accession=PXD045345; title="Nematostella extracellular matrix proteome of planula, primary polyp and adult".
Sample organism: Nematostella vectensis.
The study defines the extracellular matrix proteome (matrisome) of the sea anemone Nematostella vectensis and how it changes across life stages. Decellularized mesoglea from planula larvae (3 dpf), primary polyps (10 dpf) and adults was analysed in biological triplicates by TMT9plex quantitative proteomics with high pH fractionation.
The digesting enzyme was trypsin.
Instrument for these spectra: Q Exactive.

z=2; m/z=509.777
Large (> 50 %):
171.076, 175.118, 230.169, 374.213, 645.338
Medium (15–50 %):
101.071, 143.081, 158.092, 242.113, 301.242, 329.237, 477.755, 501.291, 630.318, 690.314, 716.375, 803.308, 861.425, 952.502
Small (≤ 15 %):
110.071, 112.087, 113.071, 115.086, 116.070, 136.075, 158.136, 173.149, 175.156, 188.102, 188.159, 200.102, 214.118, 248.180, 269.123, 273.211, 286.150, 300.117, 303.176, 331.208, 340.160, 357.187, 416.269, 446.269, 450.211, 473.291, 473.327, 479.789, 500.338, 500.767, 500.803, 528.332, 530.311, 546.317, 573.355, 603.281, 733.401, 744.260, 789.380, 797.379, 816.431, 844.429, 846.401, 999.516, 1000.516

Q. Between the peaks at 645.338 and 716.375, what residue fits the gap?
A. They sit 71.037 apart, and that matches alanine (A) (residue mass 71.037).

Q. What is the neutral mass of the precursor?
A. Subtract 1.00728 from the m/z and multiply the result by 2: 1017.539 Da.

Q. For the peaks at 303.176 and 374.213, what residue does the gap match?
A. Gap of 71.037 observed, consistent with residue mass 71.037 for alanine (A).

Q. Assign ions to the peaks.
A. 175.118 [y1 +R], 303.176 [y2 +Q], 374.213 [y3 +A], 603.281 [y6 +GGD], 690.314 [y7 +S], 329.237 [b1 +[+229.1629]-V], 416.269 [b2 +S], 473.291 [b3 +G], 530.311 [b4 +G], 645.338 [b5 +D], 716.375 [b6 +A], 844.429 [b7 +Q], 158.092 [y1-NH3], 286.150 [y2-NH3], 357.187 [y3-NH3], 301.242 [a1], 500.767 [precursor-H2O^2], 200.102 [int(AQ)], 101.071 [imm Q], 112.087 [imm R-NH3], 230.169 [cleaved tag]

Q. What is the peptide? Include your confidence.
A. [+229.1629]-VSGGDAQR
Match confidence: 0.99

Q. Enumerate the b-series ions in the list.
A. b1, b2, b3, b4, b5, b6 and b7.

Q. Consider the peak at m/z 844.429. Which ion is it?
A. The ion at m/z 844.429 is b7, corresponding to the first 7 residues (VSGGDAQ), charge 1+.